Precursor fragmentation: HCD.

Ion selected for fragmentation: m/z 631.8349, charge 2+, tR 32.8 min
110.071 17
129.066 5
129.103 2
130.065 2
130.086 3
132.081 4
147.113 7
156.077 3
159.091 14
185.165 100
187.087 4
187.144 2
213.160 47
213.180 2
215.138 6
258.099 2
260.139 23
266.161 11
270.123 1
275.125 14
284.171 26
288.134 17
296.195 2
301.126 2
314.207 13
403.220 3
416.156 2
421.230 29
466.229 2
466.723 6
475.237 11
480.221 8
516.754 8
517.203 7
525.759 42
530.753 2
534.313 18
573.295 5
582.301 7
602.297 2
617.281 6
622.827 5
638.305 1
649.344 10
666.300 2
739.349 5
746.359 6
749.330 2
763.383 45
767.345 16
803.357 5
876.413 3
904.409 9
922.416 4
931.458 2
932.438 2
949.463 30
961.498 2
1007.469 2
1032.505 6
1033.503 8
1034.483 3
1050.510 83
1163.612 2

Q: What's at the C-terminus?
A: Lysine, i.e. K.

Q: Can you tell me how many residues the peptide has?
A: The peptide is 10 residues long.

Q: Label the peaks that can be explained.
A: 147.11 y1, 284.17 y2, 421.23 y3, 534.31 y4, 649.34 y5, 763.38 y6, 949.46 y7, 475.24 y7²⁺, 1050.51 y8, 525.76 y8²⁺, 582.30 y9²⁺, 213.16 b2, 314.21 b3, 129.10 y1-H2O, 130.09 y1-NH3, 266.16 y2-H2O, 403.22 y3-H2O, 746.36 y6-NH3, 931.46 y7-H2O, 932.44 y7-NH3, 466.23 y7-H2O²⁺, 466.72 y7-NH3²⁺, 1032.51 y8-H2O, 516.75 y8-H2O²⁺, 573.30 y9-H2O²⁺, 296.20 b3-H2O, 185.17 a2, 622.83 parent-H2O²⁺, 187.14 internal IT-CO, 215.14 internal IT, 260.14 internal TW-CO, 270.12 internal TW-H2O, 275.13 internal HH, 288.13 internal TW, 416.16 internal WND, 480.22 internal NDIH, 517.20 internal TWND, 110.07 imm. H, 159.09 imm. W

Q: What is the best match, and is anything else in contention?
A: VITWNDIHHK 99%